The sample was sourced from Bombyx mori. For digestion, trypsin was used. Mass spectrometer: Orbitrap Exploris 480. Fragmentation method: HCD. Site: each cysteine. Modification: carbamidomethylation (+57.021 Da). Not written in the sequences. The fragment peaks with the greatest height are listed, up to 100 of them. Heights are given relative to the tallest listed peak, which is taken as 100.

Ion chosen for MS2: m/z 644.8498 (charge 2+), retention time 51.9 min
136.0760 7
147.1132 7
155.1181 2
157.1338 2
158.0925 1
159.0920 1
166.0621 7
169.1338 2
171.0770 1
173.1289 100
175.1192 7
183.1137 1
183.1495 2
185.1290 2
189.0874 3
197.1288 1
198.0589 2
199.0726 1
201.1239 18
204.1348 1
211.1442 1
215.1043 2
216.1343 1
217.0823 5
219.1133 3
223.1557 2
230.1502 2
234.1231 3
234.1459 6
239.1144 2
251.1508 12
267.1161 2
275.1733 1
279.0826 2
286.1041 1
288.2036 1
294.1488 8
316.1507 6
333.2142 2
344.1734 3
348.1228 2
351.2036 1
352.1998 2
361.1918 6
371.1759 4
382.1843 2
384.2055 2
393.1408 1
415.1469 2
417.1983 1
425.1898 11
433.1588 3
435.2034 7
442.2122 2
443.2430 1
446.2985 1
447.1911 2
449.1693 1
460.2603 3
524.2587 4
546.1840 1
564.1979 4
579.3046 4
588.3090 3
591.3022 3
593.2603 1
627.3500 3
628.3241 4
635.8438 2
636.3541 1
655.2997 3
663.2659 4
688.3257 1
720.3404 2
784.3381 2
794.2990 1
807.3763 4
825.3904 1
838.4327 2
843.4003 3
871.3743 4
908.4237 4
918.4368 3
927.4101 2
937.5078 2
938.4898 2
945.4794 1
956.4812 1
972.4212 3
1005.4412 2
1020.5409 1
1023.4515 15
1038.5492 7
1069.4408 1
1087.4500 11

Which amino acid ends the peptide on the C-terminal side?
K = lysine.

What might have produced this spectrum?
- IHTVNYDLVSK [99%]

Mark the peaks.
136.08 Y immonium | 147.11 y1 | 216.13 y2-H2O | 223.16 a2 | 234.15 y2 | 251.15 b2 | 333.21 y3 | 352.20 b3 | 446.30 y4 | 579.30 y10-H2O++ | 588.31 y10++ | 635.84 parent-H2O++ | 825.39 b7-H2O | 838.43 y7 | 843.40 b7 | 937.51 y8 | 956.48 b8 | 1020.54 y9-H2O | 1038.55 y9
Likely also present: TVDTSEMVMM[Oxidation]K (2+), giving 201.12 b2 | 294.15 y2 | 316.15 b3 | 417.20 b4 | 425.19 y3 | 524.26 y4 | 655.30 y5 | 784.34 y6 | 871.37 y7 | 972.42 y8 | 1087.45 y9